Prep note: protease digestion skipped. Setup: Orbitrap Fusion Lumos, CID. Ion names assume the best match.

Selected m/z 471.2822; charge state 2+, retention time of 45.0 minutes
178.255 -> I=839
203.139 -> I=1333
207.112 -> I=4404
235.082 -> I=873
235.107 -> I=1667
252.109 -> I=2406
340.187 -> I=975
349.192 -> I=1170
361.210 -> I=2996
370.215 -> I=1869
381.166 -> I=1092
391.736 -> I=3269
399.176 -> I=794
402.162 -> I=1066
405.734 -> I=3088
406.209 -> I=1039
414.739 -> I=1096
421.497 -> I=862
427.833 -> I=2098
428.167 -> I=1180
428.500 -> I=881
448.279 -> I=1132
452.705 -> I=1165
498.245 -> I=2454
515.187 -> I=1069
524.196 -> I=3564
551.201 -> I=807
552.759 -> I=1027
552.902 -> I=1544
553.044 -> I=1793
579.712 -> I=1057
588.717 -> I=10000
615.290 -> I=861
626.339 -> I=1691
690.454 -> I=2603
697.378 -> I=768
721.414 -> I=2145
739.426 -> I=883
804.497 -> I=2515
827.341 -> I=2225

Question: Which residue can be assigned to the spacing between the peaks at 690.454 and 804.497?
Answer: That is a gap of 114.043, so it matches asparagine (N) (residue mass 114.043).

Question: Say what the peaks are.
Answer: 203.139 -> y2 +AL | 690.454 -> y6 | 804.497 -> y7 +N | 252.109 -> b2 +HN | 399.176 -> b3 +F | 498.245 -> b4 +V | 626.339 -> b5 +K | 739.426 -> b6 +I | 370.215 -> b6++ | 405.734 -> b7++ +A | 235.082 -> b2-NH3 | 381.166 -> b3-H2O | 721.414 -> b6-H2O | 361.210 -> b6-H2O++

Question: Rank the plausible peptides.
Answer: HNFVKIAL
Confidence: high, 99%

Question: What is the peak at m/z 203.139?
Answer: Ion: y2. m/z: 203.139. Corresponds to the last 2 residues (AL), charge 1+.